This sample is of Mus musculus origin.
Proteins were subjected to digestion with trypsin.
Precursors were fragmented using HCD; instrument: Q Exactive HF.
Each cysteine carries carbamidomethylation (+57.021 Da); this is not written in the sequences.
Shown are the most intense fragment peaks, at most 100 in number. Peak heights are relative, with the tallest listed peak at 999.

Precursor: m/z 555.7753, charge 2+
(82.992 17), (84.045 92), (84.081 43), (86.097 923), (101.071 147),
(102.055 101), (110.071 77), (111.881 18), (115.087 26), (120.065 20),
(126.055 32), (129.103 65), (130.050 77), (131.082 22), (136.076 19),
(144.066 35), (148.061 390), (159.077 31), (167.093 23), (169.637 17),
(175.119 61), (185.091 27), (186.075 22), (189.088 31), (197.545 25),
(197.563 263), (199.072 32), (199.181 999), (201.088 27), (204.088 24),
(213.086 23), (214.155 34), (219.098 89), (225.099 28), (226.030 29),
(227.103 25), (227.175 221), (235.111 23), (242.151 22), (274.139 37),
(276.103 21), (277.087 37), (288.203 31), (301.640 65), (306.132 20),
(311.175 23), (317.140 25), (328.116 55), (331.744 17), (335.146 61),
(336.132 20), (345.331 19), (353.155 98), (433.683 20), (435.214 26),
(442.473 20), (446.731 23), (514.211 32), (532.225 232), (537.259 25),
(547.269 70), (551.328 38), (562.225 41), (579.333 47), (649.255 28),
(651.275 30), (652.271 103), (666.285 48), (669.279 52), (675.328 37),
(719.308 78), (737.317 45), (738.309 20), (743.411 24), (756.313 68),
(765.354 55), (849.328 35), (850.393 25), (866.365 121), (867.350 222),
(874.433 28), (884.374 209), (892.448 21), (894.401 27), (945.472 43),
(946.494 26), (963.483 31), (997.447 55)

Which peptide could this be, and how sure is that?
LIQSHPESAE (firm, 99%)

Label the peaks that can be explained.
148.061 y1 | 219.098 y2 | 306.132 y3 | 532.225 y5 | 669.279 y6 | 335.146 y6++ | 756.313 y7 | 884.374 y8 | 997.447 y9 | 227.175 b2 | 579.333 b5 | 892.448 b8 | 446.731 b8++ | 963.483 b9 | 130.050 y1-H2O | 201.088 y2-H2O | 514.211 y5-H2O | 651.275 y6-H2O | 738.309 y7-H2O | 866.365 y8-H2O | 867.350 y8-NH3 | 433.683 y8-H2O++ | 874.433 b8-H2O | 945.472 b9-H2O | 199.181 a2 | 551.328 a5 | 547.269 precursor-NH3++ | 131.082 internal SA-CO | 159.077 internal SA | 214.155 internal IQ-CO | 225.099 internal SH | 227.103 internal PE | 242.151 internal IQ | 353.155 internal QSH | 84.045 imm E-H2O | 86.097 imm L/I | 101.071 imm Q | 102.055 imm E | 110.071 imm H

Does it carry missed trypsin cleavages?
No.

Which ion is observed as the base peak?
It is a2 at m/z 199.181: the first 2 residues (LI), charge 1+, minus CO.

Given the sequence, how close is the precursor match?
The deviation from the calculated m/z of 555.7749 is +0.7 ppm.